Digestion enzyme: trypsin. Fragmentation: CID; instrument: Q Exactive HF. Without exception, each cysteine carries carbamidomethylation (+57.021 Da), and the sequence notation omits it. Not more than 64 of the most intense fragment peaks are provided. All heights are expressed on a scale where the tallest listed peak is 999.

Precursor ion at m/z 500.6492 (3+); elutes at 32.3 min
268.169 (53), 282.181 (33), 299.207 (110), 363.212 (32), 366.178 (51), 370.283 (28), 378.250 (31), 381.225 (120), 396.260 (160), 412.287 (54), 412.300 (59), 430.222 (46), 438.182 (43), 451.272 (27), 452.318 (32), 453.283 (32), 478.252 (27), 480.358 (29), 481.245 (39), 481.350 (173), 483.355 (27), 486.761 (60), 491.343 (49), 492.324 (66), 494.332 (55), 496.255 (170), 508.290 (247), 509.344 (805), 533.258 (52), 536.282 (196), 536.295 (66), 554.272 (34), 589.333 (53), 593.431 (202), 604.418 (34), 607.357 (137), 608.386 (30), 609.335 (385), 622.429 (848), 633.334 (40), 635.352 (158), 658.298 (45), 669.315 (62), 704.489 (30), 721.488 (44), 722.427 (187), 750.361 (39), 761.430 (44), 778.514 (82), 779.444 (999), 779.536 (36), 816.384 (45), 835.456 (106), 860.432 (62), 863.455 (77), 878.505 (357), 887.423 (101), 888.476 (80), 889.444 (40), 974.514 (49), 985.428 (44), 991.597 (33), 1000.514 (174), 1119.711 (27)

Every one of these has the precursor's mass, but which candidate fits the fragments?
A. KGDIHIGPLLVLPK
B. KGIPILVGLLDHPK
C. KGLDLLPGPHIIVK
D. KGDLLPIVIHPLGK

KGIPILVGLLDHPK, labeled B.

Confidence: confident
Peak identities:
381.225  y3
496.255  y4
609.335  y5
722.427  y6
779.444  y7
878.505  y8
991.597  y9
299.207  b3
396.260  b4
509.344  b5
622.429  b6
721.488  b7
778.514  b8
1119.711  b11
363.212  y3-18
761.430  y7-18
282.181  b3-17
378.250  b4-18
491.343  b5-18
492.324  b5-17
604.418  b6-18
494.332  b10-17^2
481.350  a5
366.178  internal-LDH